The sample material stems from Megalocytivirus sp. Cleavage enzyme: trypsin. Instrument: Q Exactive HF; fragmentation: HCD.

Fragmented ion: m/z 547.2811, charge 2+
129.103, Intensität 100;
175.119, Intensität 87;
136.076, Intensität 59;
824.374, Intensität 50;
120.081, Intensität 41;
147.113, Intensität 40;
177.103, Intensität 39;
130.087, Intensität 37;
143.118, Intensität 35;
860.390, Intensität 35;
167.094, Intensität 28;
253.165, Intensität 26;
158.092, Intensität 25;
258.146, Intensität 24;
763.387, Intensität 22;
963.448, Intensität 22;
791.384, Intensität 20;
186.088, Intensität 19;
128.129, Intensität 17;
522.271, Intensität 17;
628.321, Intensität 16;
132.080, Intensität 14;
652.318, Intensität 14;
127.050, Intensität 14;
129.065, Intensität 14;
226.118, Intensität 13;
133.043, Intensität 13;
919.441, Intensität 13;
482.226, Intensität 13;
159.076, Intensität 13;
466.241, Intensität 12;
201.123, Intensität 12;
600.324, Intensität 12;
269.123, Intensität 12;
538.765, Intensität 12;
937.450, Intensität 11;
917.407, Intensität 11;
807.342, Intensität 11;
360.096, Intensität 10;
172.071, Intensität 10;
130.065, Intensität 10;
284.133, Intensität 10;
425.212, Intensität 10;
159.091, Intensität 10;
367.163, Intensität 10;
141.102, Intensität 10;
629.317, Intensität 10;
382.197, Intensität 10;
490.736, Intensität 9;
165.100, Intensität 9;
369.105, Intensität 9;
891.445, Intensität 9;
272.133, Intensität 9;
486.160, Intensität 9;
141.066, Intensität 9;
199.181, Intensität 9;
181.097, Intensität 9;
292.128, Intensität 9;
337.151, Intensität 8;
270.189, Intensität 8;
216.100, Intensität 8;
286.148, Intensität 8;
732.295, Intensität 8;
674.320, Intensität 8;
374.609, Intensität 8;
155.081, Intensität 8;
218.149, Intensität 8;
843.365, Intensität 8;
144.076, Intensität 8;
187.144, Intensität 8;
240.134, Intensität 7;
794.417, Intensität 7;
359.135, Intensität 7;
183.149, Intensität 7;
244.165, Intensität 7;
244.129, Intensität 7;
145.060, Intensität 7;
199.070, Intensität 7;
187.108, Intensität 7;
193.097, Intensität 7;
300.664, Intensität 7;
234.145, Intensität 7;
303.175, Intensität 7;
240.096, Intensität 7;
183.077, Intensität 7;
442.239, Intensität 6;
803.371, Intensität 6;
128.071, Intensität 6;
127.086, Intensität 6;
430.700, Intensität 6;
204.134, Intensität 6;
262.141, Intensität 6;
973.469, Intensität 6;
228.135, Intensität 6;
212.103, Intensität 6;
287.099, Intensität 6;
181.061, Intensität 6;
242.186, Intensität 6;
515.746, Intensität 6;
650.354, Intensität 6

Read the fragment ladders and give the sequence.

Precursor neutral mass is 1092.548 Da (m/z 547.2811, charge state 2+).

y series, reading in from the C-terminus, initial value water plus a proton (19.018):
y1 175.119: +156.101 = R
y2 303.175: +128.056 = Q
y3 466.241: +163.066 = Y
y4 652.318: +186.077 = W
y5 824.374: +172.056 = D(+57.02)
Intact peptide (MH+) less the final y ion: 269.18 = a gap that may be L/I + R (this step gives no order)

Starting from a proton (1.007), the b series reads from the N-terminus:
b2 270.189: +269.182 = a gap that may be L/I + R (this step gives no order)
b3 442.239: +172.050 = D(+57.02)
b4 628.321: +186.082 = W
b5 791.384: +163.063 = Y
b6 919.441: +128.057 = Q
Delta mass, final b ion to full peptide (MH+ minus water): 156.10 = R

What the steps support is [gap 269.182]D[+57.0215]WYQR; they leave the rest open.

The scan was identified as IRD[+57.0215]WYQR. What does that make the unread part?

Gap 269.182 -> IR (269.185)
Calculated mass 1092.546 Da; observed 1092.548 Da.

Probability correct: 90%
Peak assignments:
Imm-Y	136.076
y1-NH3	158.092
Imm-W	159.091
y1	175.119
b2-NH3	253.165
b2	270.189
y2-NH3	286.148
y2	303.175
b3-NH3	425.212
b3	442.239
y3	466.241
y6-NH3++	482.226
y6++	490.736
prec-NH3++	538.765
a4	600.324
b4	628.321
y4	652.318
a5	763.387
b5	791.384
y5-NH3	807.342
y5	824.374
a6	891.445
b6	919.441
y6-NH3	963.448